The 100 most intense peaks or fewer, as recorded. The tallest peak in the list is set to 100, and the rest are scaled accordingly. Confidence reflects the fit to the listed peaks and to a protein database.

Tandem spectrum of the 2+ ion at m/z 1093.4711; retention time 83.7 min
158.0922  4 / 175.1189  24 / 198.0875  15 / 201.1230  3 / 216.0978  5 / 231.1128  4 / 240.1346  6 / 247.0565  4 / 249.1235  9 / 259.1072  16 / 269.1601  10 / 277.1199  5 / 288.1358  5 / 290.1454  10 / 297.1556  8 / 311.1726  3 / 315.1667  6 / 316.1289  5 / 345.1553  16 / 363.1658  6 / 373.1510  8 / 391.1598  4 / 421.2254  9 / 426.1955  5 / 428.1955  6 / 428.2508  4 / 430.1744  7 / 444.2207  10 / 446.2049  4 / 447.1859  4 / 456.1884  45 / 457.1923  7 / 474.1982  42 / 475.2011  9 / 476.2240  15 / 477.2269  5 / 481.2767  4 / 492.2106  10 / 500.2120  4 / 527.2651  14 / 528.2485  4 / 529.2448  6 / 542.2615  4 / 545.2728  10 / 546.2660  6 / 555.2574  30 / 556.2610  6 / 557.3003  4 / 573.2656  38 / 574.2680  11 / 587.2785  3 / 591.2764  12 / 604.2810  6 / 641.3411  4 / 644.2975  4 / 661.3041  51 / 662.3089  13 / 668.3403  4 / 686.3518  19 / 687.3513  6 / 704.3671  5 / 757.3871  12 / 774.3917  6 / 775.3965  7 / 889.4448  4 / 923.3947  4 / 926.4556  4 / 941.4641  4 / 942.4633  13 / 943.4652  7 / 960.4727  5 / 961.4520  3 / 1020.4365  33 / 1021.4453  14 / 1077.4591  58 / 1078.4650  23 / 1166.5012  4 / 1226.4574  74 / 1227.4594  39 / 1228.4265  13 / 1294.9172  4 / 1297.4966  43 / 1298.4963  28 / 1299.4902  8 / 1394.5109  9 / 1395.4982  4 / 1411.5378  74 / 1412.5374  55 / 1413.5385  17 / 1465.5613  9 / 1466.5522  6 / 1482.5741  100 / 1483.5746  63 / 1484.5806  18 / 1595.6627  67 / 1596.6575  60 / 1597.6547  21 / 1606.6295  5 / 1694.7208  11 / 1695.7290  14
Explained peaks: [(158.0922, "y1-NH3"), (175.1189, "y1"), (198.0875, "int. GGT-H2O"), (201.1230, "int. TV"), (216.0978, "int. GGT"), (247.0565, "int. PC[+45.9877]"), (249.1235, "a2"), (259.1072, "b2-H2O"), (277.1199, "b2"), (290.1454, "y2"), (315.1667, "int. GGTV"), (316.1289, "b3-H2O"), (363.1658, "a4"), (373.1510, "b4-H2O"), (391.1598, "b4"), (430.1744, "int. QWD"), (474.1982, "b5-H2O"), (475.2011, "b5-H2O isotope"), (476.2240, "y3"), (477.2269, "y3 isotope"), (492.2106, "b5"), (573.2656, "b6-H2O"), (574.2680, "b6-H2O isotope"), (591.2764, "b6"), (604.2810, "y4"), (661.3041, "y5"), (662.3089, "y5 isotope"), (686.3518, "b7-H2O"), (687.3513, "b7-H2O isotope"), (704.3671, "b7"), (757.3871, "b8-H2O"), (774.3917, "y6"), (775.3965, "b8"), (889.4448, "b9"), (923.3947, "y7"), (942.4633, "b10-H2O"), (943.4652, "b10-H2O isotope"), (960.4727, "b10"), (1020.4365, "y8"), (1021.4453, "y8 isotope"), (1077.4591, "y9"), (1078.4650, "y9 isotope"), (1166.5012, "b12"), (1226.4574, "y10"), (1227.4594, "y10 isotope"), (1297.4966, "y11"), (1298.4963, "y11 isotope"), (1299.4902, "y11 2nd isotope"), (1411.5378, "y12"), (1412.5374, "y12 isotope"), (1413.5385, "y12 2nd isotope"), (1465.5613, "y13-NH3"), (1466.5522, "y13-NH3 isotope"), (1482.5741, "y13"), (1483.5746, "y13 isotope"), (1484.5806, "y13 2nd isotope"), (1595.6627, "y14"), (1596.6575, "y14 isotope"), (1597.6547, "y14 2nd isotope"), (1694.7208, "y15"), (1695.7290, "y15 isotope")]
Likeliest peptide: EFGGTVLANAC[+45.9877]GPC[+45.9877]IGQWDR - 0.99
Modifications: methylthio (MMTS) blocking on C11 and methylthio (MMTS) blocking on C14 | Formula: C92H140N26O28S4 | Bonds covered: 17 of 19 | Source protein: Aconitate hydratase, mitochondrial (LOC103510188, A0A3Q0IZI1) | Stretches of unproven order: E1-F2

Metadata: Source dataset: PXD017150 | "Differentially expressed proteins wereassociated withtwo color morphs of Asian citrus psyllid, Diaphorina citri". The specimen is from Diaphorina citri. Proteolytic enzyme: trypsin. The instrument was Q Exactive.